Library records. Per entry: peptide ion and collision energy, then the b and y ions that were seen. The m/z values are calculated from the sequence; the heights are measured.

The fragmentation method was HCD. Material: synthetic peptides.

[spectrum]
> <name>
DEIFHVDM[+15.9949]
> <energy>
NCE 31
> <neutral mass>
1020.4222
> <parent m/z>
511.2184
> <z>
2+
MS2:
166.053 | 44% = y1; 245.077 | 100% = b2; 281.080 | 15% = y2; 358.161 | 8% = b3;
380.149 | 11% = y3; 389.184 | 10% = y6^2+; 517.208 | 32% = y4; 642.288 | 6% = b5;
664.276 | 73% = y5; 741.357 | 4% = b6; 777.360 | 63% = y6; 856.384 | 8% = b7

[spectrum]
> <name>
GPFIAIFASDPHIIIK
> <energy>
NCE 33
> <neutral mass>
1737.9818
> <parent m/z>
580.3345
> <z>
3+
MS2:
147.113 | 25% = y1; 155.081 | 90% = b2; 187.144 | 2% = y3^2+; 260.197 | 16% = y2;
302.150 | 100% = b3; 312.216 | 5% = y5^2+; 360.742 | 56% = y6^2+; 373.281 | 17% = y3;
415.234 | 13% = b4; 418.255 | 3% = y7^2+; 461.771 | 10% = y8^2+; 486.271 | 19% = b5;
486.365 | 12% = y4; 497.290 | 15% = y9^2+; 570.824 | 39% = y10^2+; 599.355 | 9% = b6;
623.424 | 8% = y5; 627.366 | 8% = y11^2+; 662.885 | 10% = y12^2+; 719.427 | 3% = y13^2+;
720.477 | 85% = y6; 746.424 | 3% = b7; 817.461 | 3% = b8; 835.504 | 12% = y7;
922.536 | 40% = y8; 993.573 | 45% = y9; 1140.641 | 39% = y10; 1253.725 | 4% = y11;
1324.762 | 5% = y12

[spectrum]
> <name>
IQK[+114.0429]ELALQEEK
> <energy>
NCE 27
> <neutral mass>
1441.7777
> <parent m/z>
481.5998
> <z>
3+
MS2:
147.113 | 16% = y1; 242.150 | 33% = b2; 276.155 | 18% = y2; 307.169 | 4% = b4^2+;
323.674 | 17% = y5^2+; 359.193 | 7% = y6^2+; 363.711 | 9% = b5^2+; 399.229 | 7% = b6^2+;
405.198 | 29% = y3; 484.288 | 7% = b3; 533.257 | 78% = y4; 601.325 | 34% = y9^2+;
613.330 | 18% = b4; 646.341 | 100% = y5; 717.378 | 81% = y6; 726.414 | 16% = b5;
797.452 | 33% = b6; 830.462 | 17% = y7; 910.536 | 6% = b7; 959.504 | 6% = y8

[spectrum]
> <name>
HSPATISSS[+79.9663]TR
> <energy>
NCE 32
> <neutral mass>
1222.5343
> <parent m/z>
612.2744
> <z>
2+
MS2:
175.119 | 5% = y1; 225.098 | 100% = b2; 276.167 | 13% = y2; 393.188 | 2% = b4;
500.229 | 2% = y9^2+; 617.229 | 3% = y5; 694.352 | 2% = b7; 831.361 | 3% = y7;
999.451 | 34% = y9; 1086.483 | 5% = y10

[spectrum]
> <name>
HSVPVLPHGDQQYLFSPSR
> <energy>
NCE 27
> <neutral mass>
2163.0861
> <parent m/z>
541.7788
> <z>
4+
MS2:
175.119 | 2% = y1; 180.106 | 3% = y3^2+; 211.113 | 1% = b4^2+; 223.622 | 2% = y4^2+;
225.098 | 7% = b2; 297.156 | 4% = y5^2+; 317.190 | 3% = b6^2+; 324.167 | 10% = b3;
353.698 | 1% = y6^2+; 359.204 | 16% = y3; 389.868 | 2% = b11^3+; 432.555 | 4% = b12^3+;
446.236 | 28% = y4; 486.909 | 2% = b13^3+; 520.288 | 9% = b5; 584.299 | 18% = b11^2+;
593.304 | 100% = y5; 633.372 | 4% = b6; 648.328 | 87% = b12^2+; 706.388 | 27% = y6;
729.860 | 42% = b13^2+; 786.402 | 10% = b14^2+; 869.452 | 5% = y7

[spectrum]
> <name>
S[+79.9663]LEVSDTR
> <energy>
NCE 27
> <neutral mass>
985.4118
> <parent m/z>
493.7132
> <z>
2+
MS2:
175.119 | 3% = y1; 239.616 | 2% = y4^2+; 276.167 | 59% = y2; 281.090 | 9% = b2;
353.672 | 2% = y6^2+; 391.194 | 7% = y3; 410.132 | 14% = b3; 478.226 | 59% = y4;
577.294 | 100% = y5; 706.337 | 56% = y6; 819.421 | 7% = y7

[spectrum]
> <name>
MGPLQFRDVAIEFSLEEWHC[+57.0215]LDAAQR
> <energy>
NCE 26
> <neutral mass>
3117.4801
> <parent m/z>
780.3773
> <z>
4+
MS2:
175.119 | 7% = y1; 189.069 | 12% = b2; 286.122 | 13% = b3; 303.178 | 3% = y2;
374.215 | 5% = y3; 399.206 | 5% = b4; 415.721 | 1% = b7^2+; 445.252 | 28% = y4;
473.234 | 11% = b8^2+; 485.730 | 13% = y8^2+; 509.905 | 1% = y12^3+; 522.768 | 20% = b9^2+;
527.265 | 6% = b5; 558.287 | 52% = b10^2+; 560.279 | 11% = y5; 578.769 | 21% = y9^2+;
587.939 | 6% = y14^3+; 614.829 | 18% = b11^2+; 643.291 | 17% = y10^2+; 668.648 | 4% = y16^3+;
673.363 | 10% = y6; 679.350 | 32% = b12^2+; 707.812 | 35% = y11^2+; 752.884 | 4% = b13^2+;
764.354 | 38% = y12^2+; 796.401 | 4% = b14^2+; 807.870 | 78% = y13^2+; 815.725 | 4% = y20^3+;
816.049 | 8% = b20^3+; 833.393 | 24% = y7; 864.748 | 23% = y21^3+; 881.404 | 100% = y14^2+;
907.434 | 24% = y22^3+; 917.464 | 2% = b16^2+; 945.129 | 9% = y23^3+; 945.461 | 23% = b8;
945.926 | 73% = y15^2+; 970.452 | 18% = y8; 977.480 | 21% = y24^3+; 996.487 | 45% = y25^3+;
1002.468 | 25% = y16^2+; 1037.986 | 14% = y17^2+; 1044.530 | 8% = b9; 1087.520 | 2% = y18^2+;
1115.567 | 33% = b10; 1156.532 | 7% = y9; 1228.651 | 9% = b11; 1285.574 | 3% = y10;
1357.693 | 6% = b12; 1414.617 | 2% = y11